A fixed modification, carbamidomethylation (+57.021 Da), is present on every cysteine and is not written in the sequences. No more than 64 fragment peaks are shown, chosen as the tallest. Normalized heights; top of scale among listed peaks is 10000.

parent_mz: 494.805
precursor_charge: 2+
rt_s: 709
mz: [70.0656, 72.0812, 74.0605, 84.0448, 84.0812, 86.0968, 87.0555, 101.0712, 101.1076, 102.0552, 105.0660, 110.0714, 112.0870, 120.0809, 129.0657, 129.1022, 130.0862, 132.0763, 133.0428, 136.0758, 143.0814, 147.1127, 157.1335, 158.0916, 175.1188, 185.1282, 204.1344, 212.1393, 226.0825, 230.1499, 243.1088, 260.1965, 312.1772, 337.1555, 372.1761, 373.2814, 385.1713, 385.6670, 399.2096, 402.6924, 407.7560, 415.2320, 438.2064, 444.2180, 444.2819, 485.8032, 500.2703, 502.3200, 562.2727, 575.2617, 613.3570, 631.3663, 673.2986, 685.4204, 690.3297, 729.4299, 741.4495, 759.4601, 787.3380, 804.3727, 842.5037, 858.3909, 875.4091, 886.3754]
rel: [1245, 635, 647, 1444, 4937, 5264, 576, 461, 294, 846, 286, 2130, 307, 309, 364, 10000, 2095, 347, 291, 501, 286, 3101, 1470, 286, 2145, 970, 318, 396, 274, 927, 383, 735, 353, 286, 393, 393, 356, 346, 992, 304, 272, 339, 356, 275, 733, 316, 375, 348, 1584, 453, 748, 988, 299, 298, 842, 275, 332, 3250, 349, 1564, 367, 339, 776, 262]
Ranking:
1. TKKEELLK - toss-up
2. TKKEEIIK - toss-up
Mass alone cannot separate the I and L versions.
Observed mass: 987.595 Da
Fragment matches (first sequence): y1 = 147.1127, y2 = 260.1965, y3 = 373.2814, y4 = 502.3200, y5 = 631.3663, y6 = 759.4601, y7(2+) = 444.2819, b2 = 230.1499, b7 = 842.5037, y1-18 = 129.1022, y1-17 = 130.0862, y5-18 = 613.3570, y6-18 = 741.4495, b2-18 = 212.1393, a1 = 74.0605, precursor-18(2+) = 485.8032, int(EEL) = 372.1761, int(KEEL) = 500.2703, immonium E-18 = 84.0448, immonium K-17 = 84.0812, immonium L/I = 86.0968, immonium K = 101.1076, immonium E = 102.0552

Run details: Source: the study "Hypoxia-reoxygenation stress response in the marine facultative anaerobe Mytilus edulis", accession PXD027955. The origin of the sample is Mytilus edulis. Conditions of this sample: material: digestive gland mitochondria; extract: phosphoprotein enrichment; treatment: hypoxia-reoxygenation (10 min anoxia, 15 min reoxygenation). Proteins were proteolysed with trypsin. Which instrument? Q Exactive.